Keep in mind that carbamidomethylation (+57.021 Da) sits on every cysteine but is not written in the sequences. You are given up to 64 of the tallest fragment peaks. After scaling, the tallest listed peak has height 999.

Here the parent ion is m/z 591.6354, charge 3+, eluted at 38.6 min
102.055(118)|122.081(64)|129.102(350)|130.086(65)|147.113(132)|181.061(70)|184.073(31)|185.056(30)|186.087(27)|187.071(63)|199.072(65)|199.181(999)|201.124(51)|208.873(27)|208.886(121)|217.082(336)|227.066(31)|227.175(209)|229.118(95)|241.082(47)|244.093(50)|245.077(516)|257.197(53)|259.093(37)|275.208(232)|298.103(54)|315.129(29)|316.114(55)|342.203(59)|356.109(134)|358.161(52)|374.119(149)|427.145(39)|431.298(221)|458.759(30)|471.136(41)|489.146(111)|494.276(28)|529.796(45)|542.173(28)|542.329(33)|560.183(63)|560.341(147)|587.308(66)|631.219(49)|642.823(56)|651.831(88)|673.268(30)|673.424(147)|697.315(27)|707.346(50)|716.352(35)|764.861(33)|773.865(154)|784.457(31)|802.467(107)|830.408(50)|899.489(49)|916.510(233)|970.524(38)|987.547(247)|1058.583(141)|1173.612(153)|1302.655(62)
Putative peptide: LLDEEDAANELEGVKK
Confidence in the match: 0.99
Elemental formula: C75H125N19O30; Mass error: +0.2 ppm; Neutral mass: 1771.884 Da
Fragment ions:
102.055(118) imm. E|122.081(64) unknown|129.102(350) y1-18|130.086(65) y1-17|147.113(132) y1|181.061(70) unknown|184.073(31) unknown|185.056(30) unknown|186.087(27) internal AN|187.071(63) internal DA|199.072(65) unknown|199.181(999) a2|201.124(51) internal LD-28|208.873(27) unknown|208.886(121) unknown|217.082(336) internal DE-28|227.066(31) internal DE-18|227.175(209) b2|229.118(95) internal LD|241.082(47) internal EE-18|244.093(50) internal NE|245.077(516) internal DE|257.197(53) y2-18|259.093(37) internal EE|275.208(232) y2|298.103(54) internal EDA-18|315.129(29) internal ANE|316.114(55) internal EDA|342.203(59) b3|356.109(134) internal DEE-18|358.161(52) internal LDE|374.119(149) internal DEE|427.145(39) unknown|431.298(221) y4|458.759(30) y8^2|471.136(41) unknown|489.146(111) internal DEED|494.276(28) y9^2|529.796(45) y10^2|542.173(28) unknown|542.329(33) y5-18|560.183(63) unknown|560.341(147) y5|587.308(66) y11^2|631.219(49) unknown|642.823(56) y12-18^2|651.831(88) y12^2|673.268(30) unknown|673.424(147) y6|697.315(27) unknown|707.346(50) y13-18^2|716.352(35) y13^2|764.861(33) y14-18^2|773.865(154) y14^2|784.457(31) y7-18|802.467(107) y7|830.408(50) y15^2|899.489(49) y8-17|916.510(233) y8|970.524(38) y9-17|987.547(247) y9|1058.583(141) y10|1173.612(153) y11|1302.655(62) y12

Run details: In terms of species, the sample is from Macrostomum lignano. The sample: strain: DV1. Peptides were produced with trypsin as the protease. The fragmentation method was HCD, and the measurements were made on Q Exactive.